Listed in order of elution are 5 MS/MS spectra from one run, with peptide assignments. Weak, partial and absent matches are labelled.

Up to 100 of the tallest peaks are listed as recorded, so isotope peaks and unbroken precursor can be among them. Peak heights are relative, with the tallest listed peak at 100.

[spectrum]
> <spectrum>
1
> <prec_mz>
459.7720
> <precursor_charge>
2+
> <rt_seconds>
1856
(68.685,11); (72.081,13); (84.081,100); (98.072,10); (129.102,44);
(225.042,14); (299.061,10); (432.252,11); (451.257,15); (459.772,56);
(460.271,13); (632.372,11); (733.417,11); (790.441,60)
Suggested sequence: KGTSLASVR
Estimated confidence: 98%
Close rivals: n/a
Molecular formula: C38H71N13O13
Explained intensity: 76%
Bonds covered: 4 of 8
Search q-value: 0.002
From protein: Pherophorin domain-containing protein (CHLRE_10g452250v5, A8I011)
Peak identities:
432.252	y4
632.372	y6
733.417	y7
790.441	y8
451.257	prec-NH3++
459.772	prec++
72.081	Imm-V
84.081	Imm-K-NH3
460.271	prec++ isotope

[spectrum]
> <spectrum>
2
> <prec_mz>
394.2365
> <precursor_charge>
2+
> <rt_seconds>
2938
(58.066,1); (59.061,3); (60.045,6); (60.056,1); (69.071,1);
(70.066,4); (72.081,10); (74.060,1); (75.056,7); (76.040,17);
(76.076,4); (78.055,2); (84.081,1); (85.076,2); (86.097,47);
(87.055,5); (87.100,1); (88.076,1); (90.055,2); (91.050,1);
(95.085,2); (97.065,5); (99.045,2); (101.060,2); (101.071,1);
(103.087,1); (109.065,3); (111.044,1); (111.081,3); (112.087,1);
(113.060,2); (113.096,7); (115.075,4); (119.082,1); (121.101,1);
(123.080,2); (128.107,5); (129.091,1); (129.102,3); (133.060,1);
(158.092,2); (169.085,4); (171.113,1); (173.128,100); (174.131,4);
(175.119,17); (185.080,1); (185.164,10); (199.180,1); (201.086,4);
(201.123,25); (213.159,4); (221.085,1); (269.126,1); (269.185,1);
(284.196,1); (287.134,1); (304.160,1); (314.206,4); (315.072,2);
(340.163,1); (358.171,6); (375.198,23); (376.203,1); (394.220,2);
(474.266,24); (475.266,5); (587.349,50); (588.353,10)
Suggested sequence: SILVAER
Estimated confidence: 85%
Close rivals: n/a
Molecular formula: C34H62N10O11
Explained intensity: 76%
Bonds covered: 5 of 6
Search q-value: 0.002
From protein: Nicotinate-nucleotide pyrophosphorylase [carboxylating] (CHLRE_02g141200v5, A8J0N3)
Peak identities:
175.119	y1
304.160	y2
375.198	y3
474.266	y4
587.349	y5
201.123	b2
314.206	b3
158.092	y1-NH3
287.134	y2-NH3
358.171	y3-NH3
60.045	a1
173.128	a2
171.113	int VA
185.164	int LV-CO
201.086	int AE
213.159	int LV
284.196	int LVA
72.081	Imm-V
86.097	Imm-L/I
112.087	Imm-R-NH3
87.100	Imm-L/I isotope
174.131	a2 isotope
376.203	y3 isotope
475.266	y4 isotope
588.353	y5 isotope

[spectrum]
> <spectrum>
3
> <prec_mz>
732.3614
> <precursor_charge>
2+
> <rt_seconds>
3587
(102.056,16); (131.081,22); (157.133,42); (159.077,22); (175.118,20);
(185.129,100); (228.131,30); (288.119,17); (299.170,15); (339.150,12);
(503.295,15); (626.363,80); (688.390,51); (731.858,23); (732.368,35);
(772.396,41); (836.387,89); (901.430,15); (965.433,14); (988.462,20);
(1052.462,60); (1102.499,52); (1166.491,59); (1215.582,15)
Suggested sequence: not identified

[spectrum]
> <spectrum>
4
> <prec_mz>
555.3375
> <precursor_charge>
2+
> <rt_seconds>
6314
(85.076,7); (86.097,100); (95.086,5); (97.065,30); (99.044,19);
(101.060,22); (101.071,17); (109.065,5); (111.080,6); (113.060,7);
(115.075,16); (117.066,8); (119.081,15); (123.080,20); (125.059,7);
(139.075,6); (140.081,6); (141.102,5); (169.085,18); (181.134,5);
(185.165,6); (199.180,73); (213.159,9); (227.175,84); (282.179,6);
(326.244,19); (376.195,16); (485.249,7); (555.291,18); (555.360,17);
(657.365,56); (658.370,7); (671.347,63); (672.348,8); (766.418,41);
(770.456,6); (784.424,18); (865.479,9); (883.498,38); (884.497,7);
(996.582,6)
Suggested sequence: unidentified

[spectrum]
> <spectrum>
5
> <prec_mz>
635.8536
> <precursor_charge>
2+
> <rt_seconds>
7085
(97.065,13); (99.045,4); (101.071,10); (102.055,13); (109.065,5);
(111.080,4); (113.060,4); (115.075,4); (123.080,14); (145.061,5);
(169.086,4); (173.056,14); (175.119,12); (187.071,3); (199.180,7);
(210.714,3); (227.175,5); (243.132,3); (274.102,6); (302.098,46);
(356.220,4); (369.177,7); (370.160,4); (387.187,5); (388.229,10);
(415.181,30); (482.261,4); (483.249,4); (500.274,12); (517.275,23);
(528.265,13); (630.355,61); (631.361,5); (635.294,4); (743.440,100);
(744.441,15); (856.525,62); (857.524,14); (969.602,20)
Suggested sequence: not identified

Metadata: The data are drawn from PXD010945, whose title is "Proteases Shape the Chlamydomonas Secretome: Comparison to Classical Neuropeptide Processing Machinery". Species sampled: Chlamydomonas reinhardtii. Sample details: material: soluble secretome of mating gametes; extract: SDS-PAGE gel slice, tryptic digest. Peptides were produced with trypsin as the protease. MS instrument: Orbitrap Fusion.